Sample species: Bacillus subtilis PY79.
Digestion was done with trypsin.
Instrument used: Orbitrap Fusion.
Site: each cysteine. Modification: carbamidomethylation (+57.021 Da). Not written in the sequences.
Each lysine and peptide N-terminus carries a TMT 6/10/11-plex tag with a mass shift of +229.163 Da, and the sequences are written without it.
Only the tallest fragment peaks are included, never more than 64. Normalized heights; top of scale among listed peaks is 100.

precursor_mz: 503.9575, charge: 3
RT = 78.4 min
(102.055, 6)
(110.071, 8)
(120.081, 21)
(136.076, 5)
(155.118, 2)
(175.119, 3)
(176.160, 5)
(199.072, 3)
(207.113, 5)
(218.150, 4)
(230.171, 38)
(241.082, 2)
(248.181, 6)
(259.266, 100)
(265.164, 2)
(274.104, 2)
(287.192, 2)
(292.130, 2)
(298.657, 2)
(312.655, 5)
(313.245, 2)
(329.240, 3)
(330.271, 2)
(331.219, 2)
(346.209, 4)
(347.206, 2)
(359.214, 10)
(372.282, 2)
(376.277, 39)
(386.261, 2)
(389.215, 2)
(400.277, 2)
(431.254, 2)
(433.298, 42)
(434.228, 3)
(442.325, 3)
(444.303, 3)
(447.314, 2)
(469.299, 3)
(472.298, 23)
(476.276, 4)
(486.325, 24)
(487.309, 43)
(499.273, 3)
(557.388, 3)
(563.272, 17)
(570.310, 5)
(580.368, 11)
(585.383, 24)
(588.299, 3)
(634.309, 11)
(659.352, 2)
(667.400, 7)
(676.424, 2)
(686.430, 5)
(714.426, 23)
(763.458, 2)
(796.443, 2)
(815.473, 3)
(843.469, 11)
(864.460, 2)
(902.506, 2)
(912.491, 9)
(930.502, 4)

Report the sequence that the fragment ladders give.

The precursor at m/z 503.9575, charge 3+, has a neutral mass of 1508.851 Da.

The y series is read from the C-terminus and starts from water plus a proton (19.018):
y1 376.277: +357.259 = K(+229.16)
y2 433.298: +57.021 = G
y3 580.368: +147.070 = F
y4 667.400: +87.032 = S
y5 796.443: +129.043 = E
Spacing between the final y ion and MH+: 713.41 = residues left unassigned

b ladder as read from the N-terminus, with a proton (1.007) as the base:
b1 359.214: +358.207 = E with the terminal +229.16
b2 472.298: +113.084 = L/I
b3 585.383: +113.085 = L/I
b4 714.426: +129.043 = E
b5 843.469: +129.043 = E
b6 930.502: +87.033 = S
Gap from the last b ion to MH+ - H2O: 561.35 = residues left unassigned

So the match is ELLEESFGK, and its mass works out to 1508.849 Da. Telling L from I takes more than these masses.

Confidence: high, 99%
Annotated peaks: E immonium 102.055, F immonium 120.081, intact tag 230.171, internal SFG 292.130, a1 331.219, b1 359.214, y1 376.277, y2 433.298, a2 444.303, b2 472.298, a3 557.388, y3 580.368, b3 585.383, y4 667.400, a4 686.430, b4 714.426, y5 796.443, a5 815.473, b5 843.469, a6 902.506, b6-H2O 912.491, b6 930.502